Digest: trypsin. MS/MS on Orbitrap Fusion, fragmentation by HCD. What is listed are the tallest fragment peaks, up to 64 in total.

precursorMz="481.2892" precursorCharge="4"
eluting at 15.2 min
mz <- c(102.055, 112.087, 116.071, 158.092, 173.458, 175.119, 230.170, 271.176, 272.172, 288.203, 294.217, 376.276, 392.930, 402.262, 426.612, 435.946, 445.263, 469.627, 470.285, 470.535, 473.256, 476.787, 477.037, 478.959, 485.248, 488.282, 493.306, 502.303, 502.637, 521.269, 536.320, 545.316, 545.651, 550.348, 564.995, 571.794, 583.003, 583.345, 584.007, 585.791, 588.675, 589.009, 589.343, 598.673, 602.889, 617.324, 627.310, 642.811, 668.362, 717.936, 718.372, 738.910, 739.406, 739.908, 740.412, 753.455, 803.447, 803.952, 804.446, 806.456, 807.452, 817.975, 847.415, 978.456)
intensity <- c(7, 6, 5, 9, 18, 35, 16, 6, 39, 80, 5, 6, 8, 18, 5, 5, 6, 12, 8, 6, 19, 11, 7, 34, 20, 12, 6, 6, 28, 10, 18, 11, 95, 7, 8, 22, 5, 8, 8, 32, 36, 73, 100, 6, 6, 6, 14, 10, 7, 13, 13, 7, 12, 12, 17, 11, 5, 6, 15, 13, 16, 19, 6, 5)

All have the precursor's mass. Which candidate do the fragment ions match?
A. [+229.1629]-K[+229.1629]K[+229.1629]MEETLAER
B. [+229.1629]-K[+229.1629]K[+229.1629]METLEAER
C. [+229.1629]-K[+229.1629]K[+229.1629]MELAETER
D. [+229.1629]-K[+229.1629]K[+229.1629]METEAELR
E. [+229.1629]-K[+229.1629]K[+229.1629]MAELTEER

D, [+229.1629]-K[+229.1629]K[+229.1629]METEAELR. Number of matched b and y ions: 12 for A, 11 for B, 9 for C, 19 for D and 6 for E.

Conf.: 0.99
Peak assignments: y1 at 175.119, y2 at 288.203, y4 at 488.282, y5 at 617.324, y6 at 718.372, y7 at 847.415, y8 at 978.456, y9 2+ at 668.362, b1 2+ at 294.217, b4 2+ at 602.889, b4 3+ at 402.262, b5 3+ at 435.946, b6 2+ at 717.936, b6 3+ at 478.959, b7 2+ at 753.455, b7 3+ at 502.637, b8 2+ at 817.975, b8 3+ at 545.651, b9 3+ at 583.345, y1-NH3 at 158.092, y2-NH3 at 271.176, precursor-H2O 4+ at 476.787, precursor-NH3 4+ at 477.037, immonium E at 102.055, immonium R-NH3 at 112.087, intact tag at 230.170